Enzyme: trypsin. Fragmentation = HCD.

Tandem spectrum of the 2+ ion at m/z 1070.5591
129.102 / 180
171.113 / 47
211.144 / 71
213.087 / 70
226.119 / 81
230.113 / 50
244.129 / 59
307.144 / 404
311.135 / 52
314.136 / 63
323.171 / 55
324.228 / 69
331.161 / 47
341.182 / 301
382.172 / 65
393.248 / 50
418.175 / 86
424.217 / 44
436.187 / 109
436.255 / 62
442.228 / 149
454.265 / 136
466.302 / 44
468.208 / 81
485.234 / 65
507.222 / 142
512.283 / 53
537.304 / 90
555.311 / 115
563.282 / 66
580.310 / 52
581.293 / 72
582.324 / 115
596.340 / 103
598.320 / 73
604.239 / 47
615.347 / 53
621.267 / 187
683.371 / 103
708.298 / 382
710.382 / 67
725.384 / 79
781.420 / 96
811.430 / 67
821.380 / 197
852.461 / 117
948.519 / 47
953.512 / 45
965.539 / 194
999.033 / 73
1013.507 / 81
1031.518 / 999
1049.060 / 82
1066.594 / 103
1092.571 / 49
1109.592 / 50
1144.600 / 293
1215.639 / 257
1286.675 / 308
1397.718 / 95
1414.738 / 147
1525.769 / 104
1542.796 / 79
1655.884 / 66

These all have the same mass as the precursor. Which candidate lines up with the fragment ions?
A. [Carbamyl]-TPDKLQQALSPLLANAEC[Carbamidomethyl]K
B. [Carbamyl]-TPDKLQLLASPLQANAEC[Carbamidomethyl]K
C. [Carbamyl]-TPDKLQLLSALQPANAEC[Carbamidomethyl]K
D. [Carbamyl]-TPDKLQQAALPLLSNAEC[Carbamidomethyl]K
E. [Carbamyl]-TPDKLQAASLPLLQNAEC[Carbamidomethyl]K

D

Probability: 90%
Not ruled out: TPDK[Carbamyl]LQQAALPLLSNAEC[Carbamidomethyl]K (10%)
Interpreted peaks (top candidate):
y2	307.14
y3	436.19
y4	507.22
y5	621.27
y6	708.30
y7	821.38
y9	1031.52
y10	1144.60
y11	1215.64
y12	1286.68
y13	1414.74
y14	1542.80
y15	1655.88
b4	485.23
b5	598.32
b10	1109.59
y1-H2O	129.10
y3-H2O	418.18
y5-NH3	604.24
y9-H2O	1013.51
y13-NH3	1397.72
y14-NH3	1525.77
b4-NH3	468.21
b5-H2O	580.31
b5-NH3	581.29
b10-NH3	1092.57
int LP	211.14
int PD	213.09
int DK	244.13
int LPL	324.23
int PDK	341.18
int PDKL	454.27
int PDKLQ	582.32
int PLLSNA	596.34
int PDKLQQ	710.38